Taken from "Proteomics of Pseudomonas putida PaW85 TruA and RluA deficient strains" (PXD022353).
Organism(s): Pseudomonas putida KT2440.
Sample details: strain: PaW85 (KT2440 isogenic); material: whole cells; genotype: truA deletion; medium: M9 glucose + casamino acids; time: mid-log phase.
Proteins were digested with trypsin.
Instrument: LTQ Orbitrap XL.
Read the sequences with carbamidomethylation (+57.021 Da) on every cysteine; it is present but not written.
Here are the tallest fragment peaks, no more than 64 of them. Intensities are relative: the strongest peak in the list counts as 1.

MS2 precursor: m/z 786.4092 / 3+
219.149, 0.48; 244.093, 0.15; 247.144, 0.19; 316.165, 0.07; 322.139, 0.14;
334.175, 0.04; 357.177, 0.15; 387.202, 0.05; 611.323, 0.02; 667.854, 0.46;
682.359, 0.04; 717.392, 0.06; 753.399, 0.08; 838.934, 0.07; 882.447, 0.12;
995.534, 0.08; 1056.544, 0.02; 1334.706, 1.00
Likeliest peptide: FVSAYIDQVPELLEAAHEVAR, 0.99
Molecular formula: C107H165N27O33 | Mass error: -0.2 ppm | Bond coverage: 11 of 20 | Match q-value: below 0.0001 | Protein's organism: Pseudomonas putida | Neutral mass: 2356.206 Da | Order not fixed by the main ion series: F1-V2, A4-I6, D7-Q8, P10-L12, H17-V19, A20-R21
Explained peaks:
219.149, 0.48 a2; 244.093, 0.15 DQ internal; 247.144, 0.19 b2; 316.165, 0.07 b3-H2O; 322.139, 0.14 SAY internal;
334.175, 0.04 b3; 357.177, 0.15 IDQ internal; 387.202, 0.05 b4-H2O; 611.323, 0.02 y5; 667.854, 0.46 y12^2;
682.359, 0.04 y6; 717.392, 0.06 y13^2; 753.399, 0.08 y7; 838.934, 0.07 y15^2; 882.447, 0.12 y8;
995.534, 0.08 y9; 1056.544, 0.02 b19^2; 1334.706, 1.00 y12